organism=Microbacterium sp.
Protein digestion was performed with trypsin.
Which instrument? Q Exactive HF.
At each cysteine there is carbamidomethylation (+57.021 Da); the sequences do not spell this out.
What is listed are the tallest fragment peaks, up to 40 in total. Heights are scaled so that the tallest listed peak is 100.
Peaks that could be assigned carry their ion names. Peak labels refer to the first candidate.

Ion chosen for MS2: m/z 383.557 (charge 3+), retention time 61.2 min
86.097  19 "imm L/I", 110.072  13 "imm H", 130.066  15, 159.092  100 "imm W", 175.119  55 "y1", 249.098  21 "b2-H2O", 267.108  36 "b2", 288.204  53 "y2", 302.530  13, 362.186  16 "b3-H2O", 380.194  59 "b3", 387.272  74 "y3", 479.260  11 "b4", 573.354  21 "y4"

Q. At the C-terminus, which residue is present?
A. Arginine, R.

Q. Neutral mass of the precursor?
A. 1147.649 Da, which is the difference m/z − 1.00728 multiplied by 3.

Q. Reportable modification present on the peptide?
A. No modifications to list.

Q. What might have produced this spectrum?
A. EHLVPWVLR (prob. 0.99)

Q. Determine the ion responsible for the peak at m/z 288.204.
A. That peak, m/z 288.204, is y2: the last 2 residues (LR), charge 1+.

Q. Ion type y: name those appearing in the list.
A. y1, y2, y3 and y4.

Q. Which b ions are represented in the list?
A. b2, b3 and b4.